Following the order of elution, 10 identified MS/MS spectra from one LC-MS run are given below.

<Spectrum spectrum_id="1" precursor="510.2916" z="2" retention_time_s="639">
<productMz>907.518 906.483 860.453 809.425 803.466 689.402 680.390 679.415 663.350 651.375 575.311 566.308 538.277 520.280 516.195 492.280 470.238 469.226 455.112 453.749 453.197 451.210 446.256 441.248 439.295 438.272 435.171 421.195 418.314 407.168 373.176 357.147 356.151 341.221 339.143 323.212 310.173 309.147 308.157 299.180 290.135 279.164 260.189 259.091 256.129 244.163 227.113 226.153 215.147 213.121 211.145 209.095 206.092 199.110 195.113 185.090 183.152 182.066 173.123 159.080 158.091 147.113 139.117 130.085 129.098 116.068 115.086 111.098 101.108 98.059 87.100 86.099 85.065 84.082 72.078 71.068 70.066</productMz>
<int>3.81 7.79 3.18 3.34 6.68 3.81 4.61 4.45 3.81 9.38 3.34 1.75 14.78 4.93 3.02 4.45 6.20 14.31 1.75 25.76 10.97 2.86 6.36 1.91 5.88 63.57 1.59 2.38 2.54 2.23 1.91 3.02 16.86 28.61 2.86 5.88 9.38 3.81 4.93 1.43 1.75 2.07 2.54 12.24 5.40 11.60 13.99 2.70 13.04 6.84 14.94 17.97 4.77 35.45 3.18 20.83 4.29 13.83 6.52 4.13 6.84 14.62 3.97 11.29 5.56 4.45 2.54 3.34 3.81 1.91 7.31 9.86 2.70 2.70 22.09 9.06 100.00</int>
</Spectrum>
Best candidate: IPEEIPPPK, probability 0.99
Intensity explained: 50%
Protein match: Titin-like (LOC107964791, A0A7M7SPD7)
Peak labels: 70.07 = immonium P | 71.07 = immonium P isotope | 84.08 = immonium K-NH3 | 86.10 = immonium L/I | 101.11 = immonium K | 129.10 = y(1)-H2O | 130.09 = y(1)-NH3 | 147.11 = y(1) | 183.15 = a(2) | 195.11 = int(PP) | 211.15 = b(2) | 226.15 = y(2)-H2O | 244.16 = y(2) | 259.09 = int(EE) | 341.22 = y(3) | 438.27 = y(4) | 451.21 = b(4)-H2O | 453.75 = y(8)++ | 469.23 = b(4) | 663.35 = y(6)-NH3 | 680.39 = y(6) | 809.43 = y(7) | 906.48 = y(8)

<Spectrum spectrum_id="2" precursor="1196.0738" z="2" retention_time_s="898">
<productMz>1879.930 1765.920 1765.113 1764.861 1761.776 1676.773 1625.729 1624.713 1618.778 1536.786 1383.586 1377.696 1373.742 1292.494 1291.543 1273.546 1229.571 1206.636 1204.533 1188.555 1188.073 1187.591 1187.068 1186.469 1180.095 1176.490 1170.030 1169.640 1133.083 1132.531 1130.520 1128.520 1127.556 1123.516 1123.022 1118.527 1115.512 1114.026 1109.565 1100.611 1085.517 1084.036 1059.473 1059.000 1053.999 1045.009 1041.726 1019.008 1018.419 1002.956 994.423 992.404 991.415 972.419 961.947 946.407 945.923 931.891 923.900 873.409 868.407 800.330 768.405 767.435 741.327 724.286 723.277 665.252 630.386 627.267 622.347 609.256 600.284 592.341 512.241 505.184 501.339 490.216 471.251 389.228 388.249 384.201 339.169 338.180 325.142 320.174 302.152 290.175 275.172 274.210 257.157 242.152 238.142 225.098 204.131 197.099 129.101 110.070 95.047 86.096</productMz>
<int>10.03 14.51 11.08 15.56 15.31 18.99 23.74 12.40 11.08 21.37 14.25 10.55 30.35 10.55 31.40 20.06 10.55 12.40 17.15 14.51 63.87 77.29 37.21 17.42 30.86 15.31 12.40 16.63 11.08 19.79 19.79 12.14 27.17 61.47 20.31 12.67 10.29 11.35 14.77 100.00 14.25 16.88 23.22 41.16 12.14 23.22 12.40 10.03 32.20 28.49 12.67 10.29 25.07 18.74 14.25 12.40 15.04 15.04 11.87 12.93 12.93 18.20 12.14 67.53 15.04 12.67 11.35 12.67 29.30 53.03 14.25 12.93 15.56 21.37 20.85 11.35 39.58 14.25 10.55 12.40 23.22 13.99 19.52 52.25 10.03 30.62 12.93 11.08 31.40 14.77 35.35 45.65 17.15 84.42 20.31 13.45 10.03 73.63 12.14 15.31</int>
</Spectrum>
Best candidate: HSISSDNNYWSPHVHELLQK, probability 0.99
Intensity explained: 63%
Protein match: Multiple inositol polyphosphate phosphatase 1 (LOC724619, A0A7M7MSW0)
Peak labels: 86.10 = immonium L/I | 110.07 = immonium H | 129.10 = y(1)-H2O | 197.10 = a(2) | 225.10 = b(2) | 242.15 = int(LQ) | 257.16 = y(2)-H2O | 275.17 = y(2) | 320.17 = b(3)-H2O | 338.18 = b(3) | 388.25 = y(3) | 471.25 = int(PHVH) | 501.34 = y(4) | 512.24 = b(5) | 600.28 = int(PHVHE) | 609.26 = b(6)-H2O | 627.27 = b(6) | 630.39 = y(5) | 723.28 = b(7)-H2O | 724.29 = b(7)-NH3 | 741.33 = b(7) | 767.44 = y(6) | 945.92 = b(16)++ | 1018.42 = b(9) | 1019.01 = y(17)-NH3++ | 1059.00 = b(18)++ | 1084.04 = y(18)++ | 1100.61 = y(9) | 1114.03 = b(19)-H2O++ | 1118.53 = y(19)-H2O++ | 1123.02 = b(19)++ | 1127.56 = y(19)++ | 1169.64 = y(10)-H2O | 1176.49 = a(10) | 1186.47 = b(10)-H2O | 1187.07 = precursor-H2O++ | 1187.59 = precursor-NH3++ | 1188.07 = precursor-NH3++ isotope | 1204.53 = b(10) | 1273.55 = b(11)-H2O | 1291.54 = b(11) | 1373.74 = y(11) | 1536.79 = y(12) | 1624.71 = b(14) | 1625.73 = b(14) isotope | 1761.78 = b(15) | 1764.86 = y(14) | 1879.93 = y(15)

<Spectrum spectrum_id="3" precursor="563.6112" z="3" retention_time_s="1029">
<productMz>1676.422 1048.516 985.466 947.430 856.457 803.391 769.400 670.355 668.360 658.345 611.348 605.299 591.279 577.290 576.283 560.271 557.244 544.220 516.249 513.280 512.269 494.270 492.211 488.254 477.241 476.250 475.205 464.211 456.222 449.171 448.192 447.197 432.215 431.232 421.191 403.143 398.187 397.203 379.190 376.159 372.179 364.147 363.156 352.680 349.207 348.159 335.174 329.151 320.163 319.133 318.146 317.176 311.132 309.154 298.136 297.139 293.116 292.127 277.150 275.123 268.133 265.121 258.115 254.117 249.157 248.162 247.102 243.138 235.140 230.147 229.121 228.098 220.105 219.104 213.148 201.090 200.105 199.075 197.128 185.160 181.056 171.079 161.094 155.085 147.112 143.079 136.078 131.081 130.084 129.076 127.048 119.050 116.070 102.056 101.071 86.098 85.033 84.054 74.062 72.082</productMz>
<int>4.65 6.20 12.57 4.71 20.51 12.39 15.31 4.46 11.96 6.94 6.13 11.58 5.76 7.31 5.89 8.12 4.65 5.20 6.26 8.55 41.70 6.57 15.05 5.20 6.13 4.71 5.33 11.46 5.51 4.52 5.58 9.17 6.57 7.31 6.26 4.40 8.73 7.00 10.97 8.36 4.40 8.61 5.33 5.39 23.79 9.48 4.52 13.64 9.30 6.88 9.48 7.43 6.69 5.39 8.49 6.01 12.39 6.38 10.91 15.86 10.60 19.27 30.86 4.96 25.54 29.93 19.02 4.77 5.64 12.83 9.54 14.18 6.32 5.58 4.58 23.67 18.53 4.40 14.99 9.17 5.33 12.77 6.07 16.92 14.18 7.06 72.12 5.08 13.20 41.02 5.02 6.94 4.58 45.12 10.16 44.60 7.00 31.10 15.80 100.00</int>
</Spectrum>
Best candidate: AGAEYIVESTGVYTTK, probability 0.90
Intensity explained: 53%
Protein match: Glyceraldehyde-3-phosphate dehydrogenase (410122, A0A088AHC8)
Peak labels: 72.08 = immonium V | 74.06 = y(1)++ | 86.10 = immonium L/I | 101.07 = a(2) | 102.06 = immonium E | 116.07 = y(2)-NH3++ | 130.08 = y(1)-NH3 | 136.08 = immonium Y | 147.11 = y(1) | 200.11 = b(3) | 201.09 = int(AE) | 229.12 = int(VE) | 230.15 = y(2)-H2O | 248.16 = y(2) | 265.12 = int(YT) | 293.12 = int(EY) | 311.13 = b(4)-H2O | 320.16 = int(GVY) | 329.15 = b(4) | 349.21 = y(3) | 364.15 = int(AEY) | 464.21 = a(5) | 477.24 = int(AEYI) | 492.21 = b(5) | 494.27 = y(4)-H2O | 512.27 = y(4) | 513.28 = y(4) isotope | 605.30 = b(6) | 611.35 = y(5) | 668.36 = y(6) | 769.40 = y(7) | 856.46 = y(8) | 985.47 = y(9)

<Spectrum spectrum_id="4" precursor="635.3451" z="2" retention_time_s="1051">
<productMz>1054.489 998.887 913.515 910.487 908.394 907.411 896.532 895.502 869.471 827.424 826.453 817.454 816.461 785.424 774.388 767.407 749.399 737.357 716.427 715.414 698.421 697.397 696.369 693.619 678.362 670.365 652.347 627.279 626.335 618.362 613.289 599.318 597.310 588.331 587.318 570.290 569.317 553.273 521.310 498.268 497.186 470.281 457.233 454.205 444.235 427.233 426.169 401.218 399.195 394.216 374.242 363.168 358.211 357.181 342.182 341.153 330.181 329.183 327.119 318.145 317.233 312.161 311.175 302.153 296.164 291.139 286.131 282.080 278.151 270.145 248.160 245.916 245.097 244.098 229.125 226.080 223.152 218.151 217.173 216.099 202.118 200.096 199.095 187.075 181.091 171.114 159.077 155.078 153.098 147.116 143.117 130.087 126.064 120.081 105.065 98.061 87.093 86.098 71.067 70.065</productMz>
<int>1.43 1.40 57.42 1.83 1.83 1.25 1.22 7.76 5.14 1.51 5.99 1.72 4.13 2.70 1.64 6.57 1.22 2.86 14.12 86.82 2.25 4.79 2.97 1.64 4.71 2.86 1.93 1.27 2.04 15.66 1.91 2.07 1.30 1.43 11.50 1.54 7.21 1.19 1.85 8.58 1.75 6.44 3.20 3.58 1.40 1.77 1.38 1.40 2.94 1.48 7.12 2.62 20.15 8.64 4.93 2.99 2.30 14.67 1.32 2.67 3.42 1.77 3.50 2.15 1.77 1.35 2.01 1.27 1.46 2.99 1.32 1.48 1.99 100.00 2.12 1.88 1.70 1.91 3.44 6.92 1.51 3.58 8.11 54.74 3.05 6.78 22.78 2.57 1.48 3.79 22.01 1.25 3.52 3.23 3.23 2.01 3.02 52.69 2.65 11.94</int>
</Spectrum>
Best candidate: DAGIPTPPFGVAK, probability 0.99
Intensity explained: 77%
Protein match: Succinate--CoA ligase [ADP-forming] subunit beta, mitochondrial (LOC551958, A0A7M7R874)
Peak labels: 70.07 = immonium P | 71.07 = immonium P isotope | 86.10 = immonium L/I | 120.08 = immonium F | 130.09 = y(1)-NH3 | 143.12 = int(GI-CO) | 147.12 = y(1) | 159.08 = a(2) | 171.11 = int(GI) | 187.08 = b(2) | 216.10 = a(3) | 218.15 = y(2) | 226.08 = b(3)-H2O | 244.10 = b(3) | 245.10 = b(3) isotope | 278.15 = int(PTP-H2O) | 296.16 = int(PTP) | 302.15 = int(PFG) | 329.18 = a(4) | 330.18 = a(4) isotope | 342.18 = int(PPF) | 357.18 = b(4) | 358.21 = y(7)++ | 374.24 = y(4) | 401.22 = int(PFGV) | 498.27 = int(PPFGV) | 521.31 = y(5) | 569.32 = y(12)-NH3++ | 597.31 = int(PTPPFG) | 618.36 = y(6) | 626.34 = precursor-H2O++ | 652.35 = b(7) | 715.41 = y(7) | 716.43 = y(7) isotope | 749.40 = b(8) | 816.46 = y(8) | 817.45 = y(8) isotope | 895.50 = y(9)-H2O | 913.52 = y(9)

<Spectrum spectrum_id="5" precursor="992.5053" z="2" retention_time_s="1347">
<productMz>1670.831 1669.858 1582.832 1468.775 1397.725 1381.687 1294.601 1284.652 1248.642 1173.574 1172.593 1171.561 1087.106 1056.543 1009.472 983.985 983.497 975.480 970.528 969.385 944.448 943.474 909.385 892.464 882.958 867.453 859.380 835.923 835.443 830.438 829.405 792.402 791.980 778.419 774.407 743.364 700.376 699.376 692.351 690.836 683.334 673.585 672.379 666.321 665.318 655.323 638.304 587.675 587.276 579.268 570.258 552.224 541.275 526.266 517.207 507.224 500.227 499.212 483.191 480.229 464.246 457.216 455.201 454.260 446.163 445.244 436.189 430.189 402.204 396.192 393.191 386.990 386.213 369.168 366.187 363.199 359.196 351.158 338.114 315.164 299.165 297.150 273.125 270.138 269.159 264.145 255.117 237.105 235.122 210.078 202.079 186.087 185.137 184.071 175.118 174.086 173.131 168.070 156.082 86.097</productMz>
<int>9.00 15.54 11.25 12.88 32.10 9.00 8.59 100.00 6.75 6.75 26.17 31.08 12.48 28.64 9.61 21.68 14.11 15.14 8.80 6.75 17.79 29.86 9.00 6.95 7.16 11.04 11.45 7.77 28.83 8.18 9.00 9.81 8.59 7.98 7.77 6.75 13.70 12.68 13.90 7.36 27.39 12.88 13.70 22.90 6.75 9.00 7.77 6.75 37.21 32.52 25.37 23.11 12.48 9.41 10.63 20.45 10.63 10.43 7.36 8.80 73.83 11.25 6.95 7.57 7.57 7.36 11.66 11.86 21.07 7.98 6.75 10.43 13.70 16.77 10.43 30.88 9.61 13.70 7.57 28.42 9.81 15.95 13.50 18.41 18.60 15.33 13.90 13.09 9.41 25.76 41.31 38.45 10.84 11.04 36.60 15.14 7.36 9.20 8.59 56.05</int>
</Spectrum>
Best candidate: NSLSNAILDINHIDTSTR, probability 0.99
Intensity explained: 55%
Protein match: malate dehydrogenase (LOC725281, A0A7M7ILM9)
Peak labels: 86.10 = immonium L/I | 174.09 = a(2) | 175.12 = y(1) | 184.07 = b(2)-H2O | 186.09 = int(NA) | 202.08 = b(2) | 297.15 = b(3)-H2O | 315.16 = b(3) | 363.20 = y(3) | 402.20 = b(4) | 464.25 = y(4) | 499.21 = b(5)-NH3 | 570.26 = b(6)-NH3 | 579.27 = y(5) | 587.28 = b(6) | 638.30 = b(12)-NH3++ | 683.33 = b(7)-NH3 | 690.84 = y(12)-NH3++ | 692.35 = y(6) | 699.38 = y(12)++ | 700.38 = b(7) | 829.41 = y(7) | 835.44 = y(15)++ | 882.96 = y(16)-H2O++ | 943.47 = y(8) | 983.50 = precursor-H2O++ | 983.99 = precursor-NH3++ | 1056.54 = y(9) | 1171.56 = y(10) | 1284.65 = y(11) | 1397.73 = y(12) | 1468.78 = y(13) | 1582.83 = y(14) | 1669.86 = y(15)

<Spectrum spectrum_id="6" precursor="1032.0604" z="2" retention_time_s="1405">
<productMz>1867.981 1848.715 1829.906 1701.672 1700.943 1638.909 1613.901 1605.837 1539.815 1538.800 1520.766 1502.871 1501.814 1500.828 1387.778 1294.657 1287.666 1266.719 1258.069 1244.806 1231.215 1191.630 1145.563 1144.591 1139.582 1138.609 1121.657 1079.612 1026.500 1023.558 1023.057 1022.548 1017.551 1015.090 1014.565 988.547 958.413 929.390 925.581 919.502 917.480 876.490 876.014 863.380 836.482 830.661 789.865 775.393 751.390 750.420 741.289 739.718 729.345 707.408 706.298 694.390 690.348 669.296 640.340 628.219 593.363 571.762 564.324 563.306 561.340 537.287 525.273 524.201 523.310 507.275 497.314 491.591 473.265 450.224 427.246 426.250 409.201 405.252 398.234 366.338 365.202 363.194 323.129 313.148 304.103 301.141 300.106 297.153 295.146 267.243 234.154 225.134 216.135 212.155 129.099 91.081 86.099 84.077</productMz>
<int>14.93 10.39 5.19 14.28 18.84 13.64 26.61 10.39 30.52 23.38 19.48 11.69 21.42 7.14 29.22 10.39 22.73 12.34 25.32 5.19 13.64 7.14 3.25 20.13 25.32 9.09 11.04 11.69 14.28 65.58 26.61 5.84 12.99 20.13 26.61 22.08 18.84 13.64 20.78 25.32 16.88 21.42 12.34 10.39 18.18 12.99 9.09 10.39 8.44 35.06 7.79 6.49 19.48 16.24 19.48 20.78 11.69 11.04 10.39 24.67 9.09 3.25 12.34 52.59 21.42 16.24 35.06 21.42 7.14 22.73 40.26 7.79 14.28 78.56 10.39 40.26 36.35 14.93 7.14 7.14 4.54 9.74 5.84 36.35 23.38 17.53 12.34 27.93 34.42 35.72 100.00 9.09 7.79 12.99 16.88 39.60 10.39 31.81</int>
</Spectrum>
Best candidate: SPQIVPFRGEYLLLSESK, probability 0.99
Intensity explained: 40%
Protein match: L-2-hydroxyglutarate dehydrogenase, mitochondrial (410999, A0A7M7GZX1)
Peak labels: 86.10 = immonium L/I | 216.14 = y(2)-H2O | 234.15 = y(2) | 295.15 = b(3)-H2O | 313.15 = b(3) | 363.19 = y(3) | 409.20 = b(4)-NH3 | 426.25 = b(4) | 450.22 = y(4) | 507.28 = b(5)-H2O | 563.31 = y(5) | 694.39 = b(12)++ | 751.39 = b(7)-H2O | 876.01 = y(15)++ | 988.55 = y(17)++ | 1023.06 = precursor-H2O++ | 1023.56 = precursor-NH3++ | 1138.61 = y(10) | 1294.66 = y(11) | 1387.78 = b(12) | 1500.83 = b(13) | 1520.77 = y(13)-H2O | 1538.80 = y(13) | 1539.82 = y(13) isotope | 1613.90 = b(14) | 1700.94 = b(15)

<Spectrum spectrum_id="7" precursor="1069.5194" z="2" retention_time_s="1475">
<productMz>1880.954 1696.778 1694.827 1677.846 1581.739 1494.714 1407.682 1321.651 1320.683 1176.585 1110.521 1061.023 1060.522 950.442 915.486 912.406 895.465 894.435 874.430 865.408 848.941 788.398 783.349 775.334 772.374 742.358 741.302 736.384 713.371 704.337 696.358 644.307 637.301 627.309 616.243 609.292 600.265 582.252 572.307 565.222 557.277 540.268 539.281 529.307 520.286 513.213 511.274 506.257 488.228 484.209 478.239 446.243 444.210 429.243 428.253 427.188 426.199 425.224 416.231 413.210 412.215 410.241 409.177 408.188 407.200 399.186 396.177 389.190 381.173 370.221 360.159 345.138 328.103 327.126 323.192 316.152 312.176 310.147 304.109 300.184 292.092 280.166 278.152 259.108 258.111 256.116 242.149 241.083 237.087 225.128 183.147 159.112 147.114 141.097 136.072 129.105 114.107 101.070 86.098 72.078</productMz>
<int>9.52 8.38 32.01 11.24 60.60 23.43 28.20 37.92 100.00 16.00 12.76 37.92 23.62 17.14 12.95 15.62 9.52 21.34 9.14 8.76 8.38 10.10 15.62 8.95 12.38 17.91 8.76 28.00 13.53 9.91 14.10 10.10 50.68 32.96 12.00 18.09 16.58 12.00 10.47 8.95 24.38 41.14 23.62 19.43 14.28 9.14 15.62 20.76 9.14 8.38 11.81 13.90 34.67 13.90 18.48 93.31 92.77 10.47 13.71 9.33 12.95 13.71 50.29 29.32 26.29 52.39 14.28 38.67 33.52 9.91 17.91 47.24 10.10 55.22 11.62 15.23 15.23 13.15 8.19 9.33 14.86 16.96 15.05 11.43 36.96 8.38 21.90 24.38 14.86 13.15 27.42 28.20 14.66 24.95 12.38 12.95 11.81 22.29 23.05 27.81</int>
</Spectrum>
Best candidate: QESVLSSSPLTDSAVMVEMK, probability 0.99
Intensity explained: 56%
Protein match: Uncharacterized protein LOC726347 (LOC726347, A0A7M7MY95)
Peak labels: 72.08 = immonium V | 86.10 = immonium L/I | 101.07 = a(1) | 129.11 = y(1)-H2O | 147.11 = y(1) | 241.08 = b(2)-NH3 | 258.11 = b(2) | 278.15 = y(2) | 304.11 = int(TDS) | 316.15 = int(ESV) | 327.13 = b(3)-H2O | 328.10 = b(3)-NH3 | 345.14 = b(3) | 360.16 = int(MVE) | 389.19 = y(3)-H2O | 407.20 = y(3) | 426.20 = b(4)-H2O | 427.19 = b(4)-NH3 | 444.21 = b(4) | 506.26 = y(4) | 539.28 = b(5)-H2O | 540.27 = b(5)-NH3 | 557.28 = b(5) | 627.31 = b(6)-NH3 | 637.30 = y(5) | 644.31 = b(6) | 704.34 = y(13)++ | 713.37 = b(7)-H2O | 736.38 = y(6) | 894.44 = y(8) | 1060.52 = precursor-H2O++ | 1061.02 = precursor-NH3++ | 1110.52 = y(10) | 1320.68 = y(12) | 1407.68 = y(13) | 1494.71 = y(14) | 1581.74 = y(15) | 1677.85 = y(16)-NH3 | 1694.83 = y(16) | 1880.95 = y(18)

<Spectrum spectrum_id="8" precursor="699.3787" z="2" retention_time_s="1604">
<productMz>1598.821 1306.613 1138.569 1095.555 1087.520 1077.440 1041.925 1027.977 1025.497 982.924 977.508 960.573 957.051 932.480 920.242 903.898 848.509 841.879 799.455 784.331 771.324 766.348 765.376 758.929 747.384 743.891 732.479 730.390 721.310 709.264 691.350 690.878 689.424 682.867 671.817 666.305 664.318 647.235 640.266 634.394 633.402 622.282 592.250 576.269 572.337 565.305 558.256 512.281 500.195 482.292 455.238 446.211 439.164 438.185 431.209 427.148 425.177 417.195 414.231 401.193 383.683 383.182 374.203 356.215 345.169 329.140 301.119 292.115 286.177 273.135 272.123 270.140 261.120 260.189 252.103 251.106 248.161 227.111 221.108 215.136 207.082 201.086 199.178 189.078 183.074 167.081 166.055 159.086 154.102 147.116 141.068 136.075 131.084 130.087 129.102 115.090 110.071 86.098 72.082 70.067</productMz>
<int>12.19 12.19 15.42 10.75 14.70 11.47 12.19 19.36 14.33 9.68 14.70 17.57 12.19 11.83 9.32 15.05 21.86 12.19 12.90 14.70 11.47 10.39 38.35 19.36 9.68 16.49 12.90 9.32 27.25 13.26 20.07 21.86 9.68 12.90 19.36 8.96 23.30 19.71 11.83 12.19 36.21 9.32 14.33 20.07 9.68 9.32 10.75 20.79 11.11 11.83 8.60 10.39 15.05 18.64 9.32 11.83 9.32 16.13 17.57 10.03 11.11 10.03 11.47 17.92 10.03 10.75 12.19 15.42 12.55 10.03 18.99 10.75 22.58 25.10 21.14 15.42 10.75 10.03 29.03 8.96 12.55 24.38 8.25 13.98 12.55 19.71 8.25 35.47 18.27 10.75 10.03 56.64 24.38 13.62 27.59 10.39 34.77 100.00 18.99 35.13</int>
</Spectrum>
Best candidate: HNWLDVPYILK, probability 0.99
Intensity explained: 34%
Protein match: Ciliogenesis-associated TTC17-interacting protein (LOC100578998, A0A7M7MUB5)
Peak labels: 70.07 = immonium P | 72.08 = immonium V | 86.10 = immonium L/I | 110.07 = immonium H | 129.10 = y(1)-H2O | 130.09 = y(1)-NH3 | 136.08 = immonium Y | 147.12 = y(1) | 252.10 = b(2) | 260.19 = y(2) | 374.20 = int(PYI) | 383.18 = b(6)++ | 438.19 = b(3) | 565.31 = y(9)-NH3++ | 633.40 = y(5) | 666.31 = b(5) | 690.88 = precursor-NH3++ | 732.48 = y(6) | 747.38 = b(6)-H2O | 765.38 = b(6) | 960.57 = y(8) | 1025.50 = b(8) | 1138.57 = b(9)

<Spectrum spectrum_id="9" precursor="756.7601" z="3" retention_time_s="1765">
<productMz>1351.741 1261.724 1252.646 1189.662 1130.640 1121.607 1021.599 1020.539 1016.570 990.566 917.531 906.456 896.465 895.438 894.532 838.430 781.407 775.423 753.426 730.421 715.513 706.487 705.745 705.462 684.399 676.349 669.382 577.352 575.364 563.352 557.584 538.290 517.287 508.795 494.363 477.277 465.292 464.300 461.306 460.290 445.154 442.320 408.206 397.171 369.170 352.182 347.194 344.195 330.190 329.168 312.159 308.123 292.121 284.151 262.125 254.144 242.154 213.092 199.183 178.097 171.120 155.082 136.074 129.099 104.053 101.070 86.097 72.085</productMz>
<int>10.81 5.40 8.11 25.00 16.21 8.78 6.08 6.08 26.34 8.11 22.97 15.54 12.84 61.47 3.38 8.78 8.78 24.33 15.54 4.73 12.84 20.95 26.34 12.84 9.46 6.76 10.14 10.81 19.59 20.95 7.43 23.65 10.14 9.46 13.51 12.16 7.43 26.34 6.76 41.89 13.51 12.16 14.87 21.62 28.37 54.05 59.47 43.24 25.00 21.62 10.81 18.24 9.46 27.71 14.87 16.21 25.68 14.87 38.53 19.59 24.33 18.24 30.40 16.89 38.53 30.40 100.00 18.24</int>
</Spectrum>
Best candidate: KLPPGVLPDVMLIGSYQIEAK, probability 0.90
Intensity explained: 47%
Protein match: Uncharacterized protein LOC113219320 (LOC113219320, A0A7M7MVX3)
Peak labels: 86.10 = immonium L/I | 101.07 = immonium Q | 104.05 = immonium M | 129.10 = y(1)-H2O | 136.07 = immonium Y | 254.14 = int(PGV) | 308.12 = int(GSY) | 329.17 = y(3)-H2O | 344.20 = int(VML) | 347.19 = y(3) | 460.29 = y(4) | 508.80 = b(10)++ | 575.36 = b(6)-NH3 | 676.35 = y(12)++ | 705.46 = b(7) | 838.43 = y(7) | 895.44 = y(8) | 896.47 = b(17)-NH3++ | 917.53 = b(9) | 1016.57 = b(10) | 1121.61 = y(10) | 1130.64 = b(11)-NH3 | 1252.65 = y(11) | 1351.74 = y(12)

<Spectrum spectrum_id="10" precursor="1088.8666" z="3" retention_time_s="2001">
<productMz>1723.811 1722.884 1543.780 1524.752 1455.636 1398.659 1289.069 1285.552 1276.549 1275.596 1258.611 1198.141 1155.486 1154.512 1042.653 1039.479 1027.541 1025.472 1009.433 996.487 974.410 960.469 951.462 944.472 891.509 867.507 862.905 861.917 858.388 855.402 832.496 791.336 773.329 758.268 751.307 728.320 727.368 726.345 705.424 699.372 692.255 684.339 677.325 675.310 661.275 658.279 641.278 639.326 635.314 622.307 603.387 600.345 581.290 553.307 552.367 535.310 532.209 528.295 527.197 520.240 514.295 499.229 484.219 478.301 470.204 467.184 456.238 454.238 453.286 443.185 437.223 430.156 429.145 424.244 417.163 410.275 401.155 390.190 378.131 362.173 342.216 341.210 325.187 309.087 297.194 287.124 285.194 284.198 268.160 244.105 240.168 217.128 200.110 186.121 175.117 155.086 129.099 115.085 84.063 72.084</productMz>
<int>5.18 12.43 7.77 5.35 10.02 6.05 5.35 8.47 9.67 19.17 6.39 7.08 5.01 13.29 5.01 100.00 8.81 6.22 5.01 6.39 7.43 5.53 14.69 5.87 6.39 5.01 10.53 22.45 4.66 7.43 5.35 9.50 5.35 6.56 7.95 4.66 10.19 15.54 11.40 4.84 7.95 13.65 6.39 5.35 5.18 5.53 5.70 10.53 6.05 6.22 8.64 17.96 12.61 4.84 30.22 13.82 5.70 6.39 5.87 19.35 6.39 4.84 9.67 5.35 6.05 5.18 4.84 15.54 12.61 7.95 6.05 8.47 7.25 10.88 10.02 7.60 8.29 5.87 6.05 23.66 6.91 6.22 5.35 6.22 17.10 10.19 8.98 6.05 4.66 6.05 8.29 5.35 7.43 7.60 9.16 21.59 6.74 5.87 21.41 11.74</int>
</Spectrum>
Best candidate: DAQDFVDSIGKVPGLPGLGLMDPSESPYFGR, probability 0.90
Intensity explained: 39%
Protein match: Uncharacterized protein LOC107964493 (LOC107964493, A0A7M7IG91)
Peak labels: 175.12 = y(1) | 268.16 = int(PGL) | 284.20 = int(LGL) | 285.19 = int(GKV) | 287.12 = a(3) | 325.19 = int(GLPG) | 362.17 = y(3)-NH3 | 430.16 = b(4) | 520.24 = y(9)++ | 622.31 = y(5)-NH3 | 639.33 = y(5) | 658.28 = b(6)-H2O | 661.28 = int(PSESPY) | 726.35 = y(6) | 728.32 = y(13)++ | 773.33 = b(7)-H2O | 791.34 = b(7) | 855.40 = y(7) | 861.92 = y(16)++ | 974.41 = b(9)-NH3 | 1039.48 = y(9) | 1154.51 = y(10) | 1258.61 = b(12)-NH3 | 1275.60 = b(12) | 1285.55 = y(11) | 1398.66 = y(12) | 1455.64 = y(13) | 1524.75 = b(15)-H2O | 1722.88 = y(16)

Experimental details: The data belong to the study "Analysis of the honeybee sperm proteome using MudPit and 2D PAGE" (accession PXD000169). Source organism: Apis mellifera. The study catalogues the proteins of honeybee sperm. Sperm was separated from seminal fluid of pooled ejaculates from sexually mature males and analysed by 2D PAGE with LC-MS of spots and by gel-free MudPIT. The proteins had been digested by trypsin.